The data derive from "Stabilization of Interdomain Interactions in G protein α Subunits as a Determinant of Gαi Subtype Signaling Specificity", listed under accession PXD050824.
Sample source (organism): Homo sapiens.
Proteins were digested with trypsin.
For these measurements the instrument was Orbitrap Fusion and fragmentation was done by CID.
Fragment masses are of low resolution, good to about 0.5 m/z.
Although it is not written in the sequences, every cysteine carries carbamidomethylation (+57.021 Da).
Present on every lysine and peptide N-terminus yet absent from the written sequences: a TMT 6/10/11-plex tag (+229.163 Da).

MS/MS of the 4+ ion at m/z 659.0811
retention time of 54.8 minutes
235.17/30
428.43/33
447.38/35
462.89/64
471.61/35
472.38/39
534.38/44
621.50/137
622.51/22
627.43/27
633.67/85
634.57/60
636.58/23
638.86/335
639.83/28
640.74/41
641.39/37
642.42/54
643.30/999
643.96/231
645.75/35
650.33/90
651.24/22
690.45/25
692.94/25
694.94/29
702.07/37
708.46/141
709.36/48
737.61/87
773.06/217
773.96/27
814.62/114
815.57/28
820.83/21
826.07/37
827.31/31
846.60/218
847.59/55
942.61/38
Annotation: 447.38 y2 | 534.38 y3 | 621.50 y4 | 622.51 y4 M+1 | 690.45 y5-H2O | 708.46 y5 | 709.36 y5 M+1 | 737.61 b12 2+ | 773.06 b13 2+ | 846.60 b14 2+ | 942.61 y7
Possible sequences:
1. YRPGYSSSSTSAAM[Oxidation]PHSSSAK (prob. 0.90)
Modified residues: oxidation on M14 | Formula: C106[13C]8H179N29[15N]2O38S | Precursor mass error: -0.2 ppm | Bonds covered: 7 of 20 | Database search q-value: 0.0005 | Source protein: Palmitoyltransferase ZDHHC5 (ZDHHC5, Q9C0B5) | Organism: Homo sapiens | Order taken from the database: Y1-A12, P15-H16, A20-K21